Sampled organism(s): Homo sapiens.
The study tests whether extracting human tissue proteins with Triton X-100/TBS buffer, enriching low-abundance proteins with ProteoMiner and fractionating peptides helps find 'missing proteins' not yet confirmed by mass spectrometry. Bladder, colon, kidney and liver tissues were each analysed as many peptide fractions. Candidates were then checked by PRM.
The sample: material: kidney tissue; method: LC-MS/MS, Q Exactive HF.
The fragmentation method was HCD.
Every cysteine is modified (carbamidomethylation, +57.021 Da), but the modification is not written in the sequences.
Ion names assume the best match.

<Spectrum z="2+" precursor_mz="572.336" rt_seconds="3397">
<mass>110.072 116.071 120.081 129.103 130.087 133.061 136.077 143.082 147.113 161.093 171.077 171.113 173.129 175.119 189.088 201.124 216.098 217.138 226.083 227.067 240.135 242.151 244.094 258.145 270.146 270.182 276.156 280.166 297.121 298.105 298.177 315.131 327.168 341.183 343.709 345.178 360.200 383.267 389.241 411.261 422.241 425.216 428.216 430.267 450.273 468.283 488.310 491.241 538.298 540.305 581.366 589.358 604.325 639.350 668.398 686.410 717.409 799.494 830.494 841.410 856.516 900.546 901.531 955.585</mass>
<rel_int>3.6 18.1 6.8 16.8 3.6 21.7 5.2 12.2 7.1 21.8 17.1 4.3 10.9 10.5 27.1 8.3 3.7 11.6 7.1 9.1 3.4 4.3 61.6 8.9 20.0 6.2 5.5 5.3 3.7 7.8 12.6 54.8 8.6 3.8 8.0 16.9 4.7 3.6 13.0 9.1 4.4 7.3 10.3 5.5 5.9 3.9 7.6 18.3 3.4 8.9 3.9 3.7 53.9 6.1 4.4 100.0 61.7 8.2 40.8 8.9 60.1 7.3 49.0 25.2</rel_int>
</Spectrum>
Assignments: 147.113 y1, 276.156 y2, 389.241 y3, 488.310 y4, 589.358 y5, 686.410 y6, 343.709 y6++, 799.494 y7, 856.516 y8, 955.585 y9, 189.088 b2, 345.178 b4, 129.103 y1-H2O, 130.087 y1-NH3, 258.145 y2-H2O, 668.398 y6-H2O, 171.077 b2-H2O, 270.146 b3-H2O, 327.168 b4-H2O, 161.093 a2, 270.182 internal VGL, 280.166 internal PTV-H2O, 298.177 internal PTV, 411.261 internal LPTV, 540.305 internal PTVLE
Likeliest peptide: STVGLPTVLEK
Confidence in the match: 99%
Next best: nothing close
Elemental formula: C51H90N12O17; Calculated monoisotopic mass: 1142.6547 Da; Share of listed intensity explained: 43%; Backbone bonds with an ion: 9 of 10; Protein: Peroxisomal bifunctional enzyme (EHHADH, Q08426); Location: 668-678; Taxon: Homo sapiens; Neutral mass: 1142.657 Da
Probably co-isolated: DQALILMNAR, 2+, precursor 572.81. Ions: 175.119 y1, 244.094 b2, 315.131 b3, 360.200 y3, 428.216 b4, 491.241 y4, 604.325 y5, 717.409 y6, 830.494 y7, 901.531 y8